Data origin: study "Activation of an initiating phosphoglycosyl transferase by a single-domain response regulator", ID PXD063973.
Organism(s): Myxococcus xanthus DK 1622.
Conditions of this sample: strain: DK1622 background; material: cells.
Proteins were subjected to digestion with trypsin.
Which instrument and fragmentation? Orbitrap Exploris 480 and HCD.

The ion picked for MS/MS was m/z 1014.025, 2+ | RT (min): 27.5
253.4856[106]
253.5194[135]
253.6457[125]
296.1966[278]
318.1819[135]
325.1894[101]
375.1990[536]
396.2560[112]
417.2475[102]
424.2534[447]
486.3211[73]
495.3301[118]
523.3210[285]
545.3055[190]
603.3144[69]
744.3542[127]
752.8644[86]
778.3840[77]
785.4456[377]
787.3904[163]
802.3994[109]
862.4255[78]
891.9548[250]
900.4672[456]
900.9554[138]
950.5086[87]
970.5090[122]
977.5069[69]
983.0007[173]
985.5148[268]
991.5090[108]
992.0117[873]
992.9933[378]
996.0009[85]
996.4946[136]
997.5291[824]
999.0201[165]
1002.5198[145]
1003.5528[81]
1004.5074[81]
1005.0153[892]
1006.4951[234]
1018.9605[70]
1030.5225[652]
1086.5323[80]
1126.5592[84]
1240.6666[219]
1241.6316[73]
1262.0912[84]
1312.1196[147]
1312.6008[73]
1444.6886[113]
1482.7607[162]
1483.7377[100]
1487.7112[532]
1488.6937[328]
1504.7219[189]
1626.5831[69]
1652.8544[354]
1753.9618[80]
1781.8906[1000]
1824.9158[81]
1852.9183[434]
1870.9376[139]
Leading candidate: AGVPVVPGTTEPIPSVEEAR + a sodium ion in place of a proton (+21.982 Da) (site open)
Certainty: high
Protein: Propionyl-CoA carboxylase, alpha subunit (pccA, Q1DDA2)
Taxon: Myxococcus xanthus
Observed mass: 2026.035 Da
Annotated peaks: {"y(3)": 375.1990, "y(5)": 603.3144, "y(7)": 787.3904, "y(8)": 900.4672, "y(9)": 997.5291, "y(14)": 1504.7219, "y(14)++": 752.8644, "y(15)++": 802.3994, "b(4)": 325.1894, "b(5)": 424.2534, "b(6)": 523.3210, "b(11)": 1030.5225, "b(13)": 1240.6666, "b(17)": 1652.8544, "b(18)": 1781.8906, "b(19)": 1852.9183, "y(14)-NH3": 1487.7112, "y(14)-NH3++": 744.3542, "y(17)-NH3++": 891.9548, "a(6)": 495.3301, "a(11)": 1002.5198, "p-H2O++": 1005.0153, "internal VPV": 296.1966}